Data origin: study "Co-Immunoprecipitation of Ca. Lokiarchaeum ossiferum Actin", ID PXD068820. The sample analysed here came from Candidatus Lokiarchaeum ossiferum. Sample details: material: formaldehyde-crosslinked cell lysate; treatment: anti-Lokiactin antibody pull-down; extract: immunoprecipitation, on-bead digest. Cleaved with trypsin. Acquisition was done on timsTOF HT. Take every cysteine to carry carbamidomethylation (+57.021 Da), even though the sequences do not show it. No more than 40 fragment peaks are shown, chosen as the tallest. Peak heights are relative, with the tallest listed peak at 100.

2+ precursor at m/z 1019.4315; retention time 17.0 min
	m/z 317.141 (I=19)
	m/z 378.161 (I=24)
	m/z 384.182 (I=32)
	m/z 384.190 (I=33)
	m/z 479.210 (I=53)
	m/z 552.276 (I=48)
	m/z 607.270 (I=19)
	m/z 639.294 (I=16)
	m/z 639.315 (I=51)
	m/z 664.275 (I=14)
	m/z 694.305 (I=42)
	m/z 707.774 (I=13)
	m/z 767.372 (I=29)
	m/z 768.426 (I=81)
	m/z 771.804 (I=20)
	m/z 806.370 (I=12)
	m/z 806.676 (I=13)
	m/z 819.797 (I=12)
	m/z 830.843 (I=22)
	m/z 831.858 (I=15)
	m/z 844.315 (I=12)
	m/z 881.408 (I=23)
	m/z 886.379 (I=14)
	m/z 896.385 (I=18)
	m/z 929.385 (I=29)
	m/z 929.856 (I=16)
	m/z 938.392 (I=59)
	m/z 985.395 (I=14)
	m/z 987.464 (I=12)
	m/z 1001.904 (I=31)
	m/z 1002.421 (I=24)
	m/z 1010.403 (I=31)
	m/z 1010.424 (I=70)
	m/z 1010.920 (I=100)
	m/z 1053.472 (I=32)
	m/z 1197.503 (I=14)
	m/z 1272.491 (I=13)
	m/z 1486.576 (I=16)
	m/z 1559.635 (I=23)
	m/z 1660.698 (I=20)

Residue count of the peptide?
22 amino acid residues.

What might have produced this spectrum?
APNTPASGANGDGSM(ox)SQTQSGS [99%]

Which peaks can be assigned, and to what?
ion	m/z
y4	378.161
b4	384.190
y5	479.210
b6	552.276
y6	607.270
b7	639.315
y7	694.305
b9	767.372
b10	881.408
y10	985.395
p-H2O 2+	1010.424
p-NH3 2+	1010.920
b12	1053.472
b14	1197.503
y16	1486.576
b17	1559.635
b18	1660.698

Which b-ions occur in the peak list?
b4, b6, b7, b9, b10, b12, b14, b17 and b18.

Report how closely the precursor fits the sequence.
m/z (calc) = 1019.4243; error = +7.0 ppm.

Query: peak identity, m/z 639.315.
At m/z 639.315: b7, corresponding to the first 7 residues (APNTPAS), charge 1+.

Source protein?
Protease 1 (P15636, Achromobacter lyticus), residues 287 to 308.